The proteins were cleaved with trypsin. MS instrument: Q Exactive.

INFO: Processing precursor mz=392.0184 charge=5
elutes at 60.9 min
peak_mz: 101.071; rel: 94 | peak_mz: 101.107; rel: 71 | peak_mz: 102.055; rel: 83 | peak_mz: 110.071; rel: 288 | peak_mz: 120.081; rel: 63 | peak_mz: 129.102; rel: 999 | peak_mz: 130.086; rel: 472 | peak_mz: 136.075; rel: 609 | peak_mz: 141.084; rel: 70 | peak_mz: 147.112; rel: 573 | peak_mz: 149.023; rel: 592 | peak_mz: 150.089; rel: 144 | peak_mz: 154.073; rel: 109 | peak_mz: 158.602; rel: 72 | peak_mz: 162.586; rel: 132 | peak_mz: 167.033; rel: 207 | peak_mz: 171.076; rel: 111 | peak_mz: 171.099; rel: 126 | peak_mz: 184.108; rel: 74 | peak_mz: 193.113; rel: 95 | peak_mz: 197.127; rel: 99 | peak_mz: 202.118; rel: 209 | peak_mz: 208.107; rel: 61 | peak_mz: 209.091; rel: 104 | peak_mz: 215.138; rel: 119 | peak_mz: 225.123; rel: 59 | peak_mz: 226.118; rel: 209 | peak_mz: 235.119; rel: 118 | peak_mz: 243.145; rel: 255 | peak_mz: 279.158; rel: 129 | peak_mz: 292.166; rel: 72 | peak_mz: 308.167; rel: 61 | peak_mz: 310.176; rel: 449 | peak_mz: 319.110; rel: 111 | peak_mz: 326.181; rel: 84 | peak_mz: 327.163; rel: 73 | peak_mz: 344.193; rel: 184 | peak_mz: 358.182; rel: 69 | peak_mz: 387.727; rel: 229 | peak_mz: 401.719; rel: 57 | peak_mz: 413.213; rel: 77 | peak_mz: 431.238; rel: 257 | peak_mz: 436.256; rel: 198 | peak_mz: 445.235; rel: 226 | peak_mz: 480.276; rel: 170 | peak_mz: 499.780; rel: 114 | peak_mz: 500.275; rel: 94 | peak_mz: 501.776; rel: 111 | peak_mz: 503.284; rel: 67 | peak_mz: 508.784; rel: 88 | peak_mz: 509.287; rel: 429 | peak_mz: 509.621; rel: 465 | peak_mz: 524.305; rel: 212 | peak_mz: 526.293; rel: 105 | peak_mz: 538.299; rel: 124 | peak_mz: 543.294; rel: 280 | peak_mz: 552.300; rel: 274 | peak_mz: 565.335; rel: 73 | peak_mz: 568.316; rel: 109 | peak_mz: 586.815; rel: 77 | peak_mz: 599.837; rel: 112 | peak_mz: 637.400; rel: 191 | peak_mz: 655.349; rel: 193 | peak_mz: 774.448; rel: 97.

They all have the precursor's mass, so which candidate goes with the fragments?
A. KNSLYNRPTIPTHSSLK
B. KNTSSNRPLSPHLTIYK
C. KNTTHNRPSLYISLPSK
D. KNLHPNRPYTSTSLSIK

B - KNTSSNRPLSPHLTIYK. Matched b and y ions: 2 for A, 14 for B, 5 for C and 3 for D.

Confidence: 0.99
What each peak is:
101.107	a1
110.071	immonium H
129.102	y1-H2O
130.086	y1-NH3
136.075	immonium Y
147.112	y1
197.127	LT-H2O internal
215.138	LT internal
226.118	b2-NH3
235.119	PH internal
243.145	b2
292.166	y2-H2O
310.176	y2
326.181	b3-H2O
327.163	b3-NH3
344.193	b3
358.182	SNR internal
387.727	y6++
413.213	b4-H2O
436.256	y7++
480.276	y12+++
499.780	b9++
509.287	y13+++
509.621	y13+++ 13C
524.305	y4
538.299	y14+++
543.294	b10++
637.400	y5
774.448	y6